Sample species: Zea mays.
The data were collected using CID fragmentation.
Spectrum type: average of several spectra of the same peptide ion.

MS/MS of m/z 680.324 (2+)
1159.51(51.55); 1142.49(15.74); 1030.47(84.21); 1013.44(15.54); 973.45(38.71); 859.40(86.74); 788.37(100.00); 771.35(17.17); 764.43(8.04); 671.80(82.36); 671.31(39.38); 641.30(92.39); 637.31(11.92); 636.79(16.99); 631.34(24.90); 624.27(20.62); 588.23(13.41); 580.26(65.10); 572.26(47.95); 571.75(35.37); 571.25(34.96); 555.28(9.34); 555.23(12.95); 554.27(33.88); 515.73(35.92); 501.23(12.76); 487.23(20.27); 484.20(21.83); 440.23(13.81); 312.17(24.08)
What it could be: {"SLEGNAFSNQHR": 0.99}
PTMs: none; Chemical formula: C56H86N20O20; Matched intensity: 95%; Backbone bonds with an ion: 10 of 11
Explained peaks:
- y6, 788.37
- y5, 641.30
- y7, 859.40
- y9, 1030.47
- p-17^2, 671.80
- y10^2, 580.26
- y10, 1159.51
- b6, 572.26
- p-18^2, 671.31
- y8, 973.45
- y9^2, 515.73
- y10-17^2, 571.75
- y10-18^2, 571.25
- y4, 554.27
- y2, 312.17
- b5-17, 484.20
- y5-17, 624.27
- y8^2, 487.23
- y6-17, 771.35
- y11^2, 636.79
- y10-17, 1142.49
- y9-17, 1013.44
- y3, 440.23
- b6-17, 555.23
- b5, 501.23
- y4 M+1, 555.28